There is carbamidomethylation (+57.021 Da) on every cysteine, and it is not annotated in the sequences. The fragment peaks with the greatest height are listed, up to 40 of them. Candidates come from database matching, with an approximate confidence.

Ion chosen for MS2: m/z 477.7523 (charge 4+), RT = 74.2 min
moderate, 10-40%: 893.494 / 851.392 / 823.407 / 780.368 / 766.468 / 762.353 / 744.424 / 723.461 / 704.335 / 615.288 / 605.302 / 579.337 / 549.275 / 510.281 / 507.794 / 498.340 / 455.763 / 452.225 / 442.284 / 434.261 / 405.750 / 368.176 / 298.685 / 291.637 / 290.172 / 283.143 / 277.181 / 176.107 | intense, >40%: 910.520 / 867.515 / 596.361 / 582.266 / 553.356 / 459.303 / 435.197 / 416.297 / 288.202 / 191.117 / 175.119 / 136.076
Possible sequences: none found

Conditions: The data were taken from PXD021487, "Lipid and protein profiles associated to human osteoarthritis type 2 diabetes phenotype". Sample origin: Homo sapiens. Conditions of this sample: material: cartilage tissue; clinical group: osteoarthritis; extract: tryptic peptide digest. The digesting enzyme was trypsin. Spectra were acquired by HCD fragmentation; the instrument was Q Exactive.